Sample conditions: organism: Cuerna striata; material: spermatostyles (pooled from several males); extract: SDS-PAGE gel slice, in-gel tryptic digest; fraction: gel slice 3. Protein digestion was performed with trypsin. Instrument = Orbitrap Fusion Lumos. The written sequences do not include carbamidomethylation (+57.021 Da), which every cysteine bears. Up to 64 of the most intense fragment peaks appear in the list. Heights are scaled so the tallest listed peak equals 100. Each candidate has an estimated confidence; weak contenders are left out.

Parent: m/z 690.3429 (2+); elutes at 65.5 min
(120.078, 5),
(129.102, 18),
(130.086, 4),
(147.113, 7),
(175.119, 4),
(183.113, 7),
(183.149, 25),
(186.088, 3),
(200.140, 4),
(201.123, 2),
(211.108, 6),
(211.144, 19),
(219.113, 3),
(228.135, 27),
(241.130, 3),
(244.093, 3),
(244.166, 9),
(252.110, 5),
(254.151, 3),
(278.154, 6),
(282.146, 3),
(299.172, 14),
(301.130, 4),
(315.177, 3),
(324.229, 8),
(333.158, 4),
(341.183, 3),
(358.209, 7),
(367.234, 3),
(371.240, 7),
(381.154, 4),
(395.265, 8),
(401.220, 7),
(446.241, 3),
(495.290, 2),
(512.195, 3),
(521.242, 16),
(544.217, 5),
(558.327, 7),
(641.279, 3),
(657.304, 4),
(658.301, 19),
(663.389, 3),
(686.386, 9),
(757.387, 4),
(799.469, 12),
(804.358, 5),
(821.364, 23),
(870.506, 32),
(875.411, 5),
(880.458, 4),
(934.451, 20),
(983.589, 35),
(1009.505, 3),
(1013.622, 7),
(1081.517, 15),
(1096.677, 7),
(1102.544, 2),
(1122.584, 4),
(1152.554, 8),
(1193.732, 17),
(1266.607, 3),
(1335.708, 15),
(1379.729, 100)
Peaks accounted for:
129.10 → y(1)-18
130.09 → y(1)-17
147.11 → y(1)
200.14 → a(2)
211.11 → b(2)-17
228.14 → b(2)
278.15 → y(2)
282.15 → b(3)-17
299.17 → b(3)
333.16 → internal NAF
381.15 → internal HNE
446.24 → b(4)
512.20 → internal HNEM
521.24 → y(4)
544.22 → internal YHNE
641.28 → y(5)-17
658.30 → y(5)
821.36 → y(6)
934.45 → y(7)
1081.52 → y(8)
1102.54 → b(9)
1152.55 → y(9)
1266.61 → y(10)
Putative IDs:
1. LNAFLYHNEMK [99%]
Mods: none | Chemical formula: C63H94N16O17S | Theoretical neutral mass: 1378.6704 Da | Error: +0.6 ppm | Explained intensity: 34% | Backbone bonds with an ion: 9 of 10 | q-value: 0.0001 | Measured neutral mass: 1378.671 Da
Another precursor seems to contribute: GKPIIALQSINPK (2+, m/z 689.92): y(2) 244.17, y(3) 358.21, y(5) 558.33, y(6) 686.39, y(7) 799.47, y(8) 870.51, y(9) 983.59, y(10) 1096.68, y(11) 1193.73